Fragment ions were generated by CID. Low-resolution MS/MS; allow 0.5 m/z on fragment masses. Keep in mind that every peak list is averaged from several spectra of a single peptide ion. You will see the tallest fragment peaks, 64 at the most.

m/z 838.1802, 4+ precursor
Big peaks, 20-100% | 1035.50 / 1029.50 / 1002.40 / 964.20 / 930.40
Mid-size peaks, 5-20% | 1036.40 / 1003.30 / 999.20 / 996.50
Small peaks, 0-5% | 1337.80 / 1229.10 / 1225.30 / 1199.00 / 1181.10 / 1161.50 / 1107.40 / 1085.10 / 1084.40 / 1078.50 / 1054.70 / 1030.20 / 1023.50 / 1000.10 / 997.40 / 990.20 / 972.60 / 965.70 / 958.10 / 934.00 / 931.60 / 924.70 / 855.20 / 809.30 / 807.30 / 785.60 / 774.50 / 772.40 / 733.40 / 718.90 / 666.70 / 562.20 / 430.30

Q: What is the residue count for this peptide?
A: Residue count: 29.

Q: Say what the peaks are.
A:
999.20  y17++
666.70  y17+++
1161.50  y20++ +PVQ
930.40  y24+++
964.20  y25+++ +T
1002.40  y26+++ +D
1035.50  y27+++ +V
1084.40  y28+++ +F
1029.50  b9+
996.50  b18++ or y26-H2O+++

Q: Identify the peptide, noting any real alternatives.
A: VFVDTPEIKPVQPTEVVLEDHEDGVFPWK
P(correct): 0.99

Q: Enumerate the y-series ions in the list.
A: y17, y20, y24, y25, y26, y27 and y28.

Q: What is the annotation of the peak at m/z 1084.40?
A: Peak at m/z 1084.40, assigned y28+++: the last 28 residues (FVDTPEIKPVQPTEVVLEDHEDGVFPWK), charge 3+.

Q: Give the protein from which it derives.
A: Vigilin 1 (vgl1, O59810), residues 1151 to 1179.

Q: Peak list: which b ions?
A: b9.